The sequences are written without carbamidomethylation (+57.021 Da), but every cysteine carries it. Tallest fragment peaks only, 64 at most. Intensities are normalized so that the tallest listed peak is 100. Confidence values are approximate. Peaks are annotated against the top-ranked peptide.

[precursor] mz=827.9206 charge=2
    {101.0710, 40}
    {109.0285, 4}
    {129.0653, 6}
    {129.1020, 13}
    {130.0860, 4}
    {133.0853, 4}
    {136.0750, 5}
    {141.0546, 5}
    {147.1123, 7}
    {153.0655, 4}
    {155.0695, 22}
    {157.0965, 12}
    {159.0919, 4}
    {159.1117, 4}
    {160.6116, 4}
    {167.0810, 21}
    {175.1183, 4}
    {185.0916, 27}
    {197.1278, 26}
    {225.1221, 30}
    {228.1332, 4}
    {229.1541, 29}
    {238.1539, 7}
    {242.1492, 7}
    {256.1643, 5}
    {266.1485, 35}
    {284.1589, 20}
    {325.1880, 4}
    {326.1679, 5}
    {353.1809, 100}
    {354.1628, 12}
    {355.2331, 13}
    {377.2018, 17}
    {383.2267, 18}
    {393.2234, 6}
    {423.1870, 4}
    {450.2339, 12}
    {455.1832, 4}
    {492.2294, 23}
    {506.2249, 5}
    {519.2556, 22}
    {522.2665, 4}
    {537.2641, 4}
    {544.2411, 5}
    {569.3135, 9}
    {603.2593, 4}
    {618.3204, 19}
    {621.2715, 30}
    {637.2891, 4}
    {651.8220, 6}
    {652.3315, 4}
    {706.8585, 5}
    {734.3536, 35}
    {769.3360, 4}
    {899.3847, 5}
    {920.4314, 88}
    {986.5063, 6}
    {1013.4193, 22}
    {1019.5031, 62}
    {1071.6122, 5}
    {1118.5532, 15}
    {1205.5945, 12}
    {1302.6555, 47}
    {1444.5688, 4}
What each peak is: 147.1123 (y(1) +K), 377.2018 (y(3) +TE), 492.2294 (y(4) +D), 621.2715 (y(5) +E), 734.3536 (y(6) +I), 920.4314 (y(7) +W), 1019.5031 (y(8) +V), 1205.5945 (y(10) +SV), 1302.6555 (y(11) +P), 651.8220 (y(11)(2+)), 225.1221 (b(2) +[-17.0265]-QL), 353.1809 (b(3) +Q), 450.2339 (b(4) +P), 537.2641 (b(5) +S), 129.1020 (y(1)-H2O), 130.0860 (y(1)-NH3), 603.2593 (y(5)-H2O), 706.8585 (y(12)-H2O(2+)), 519.2556 (b(5)-H2O), 618.3204 (b(6)-H2O), 197.1278 (a(2)), 325.1880 (a(3)), 157.0965 (internal PS-CO), 167.0810 (internal PS-H2O), 185.0916 (internal PS), 242.1492 (internal LQ), 266.1485 (internal PSV-H2O), 284.1589 (internal PSV), 383.2267 (internal PSVV), 544.2411 (internal WIED), 101.0710 (Q immonium), 159.0919 (W immonium)
ID: [-17.0265]-QLQPSVVWIEDTEK
How sure: 99%
Mods: cyclisation to pyroglutamate on the N-terminus
Formula: C75H115N17O25
Monoisotopic mass: 1653.8250 Da
Error: +1.0 ppm
Explained intensity: 76%
Protein match: Dynein regulatory complex protein 11 (IQCA1, Q86XH1)
Position in protein: 627-640
Precursor neutral mass: 1653.827 Da
Residues whose order the peaks leave open: Q1-L2, T12-E13

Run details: The sample analysed here came from Homo sapiens. Sample details: material: ejaculated spermatozoa. Cleavage enzyme: trypsin. Fragmentation used: HCD.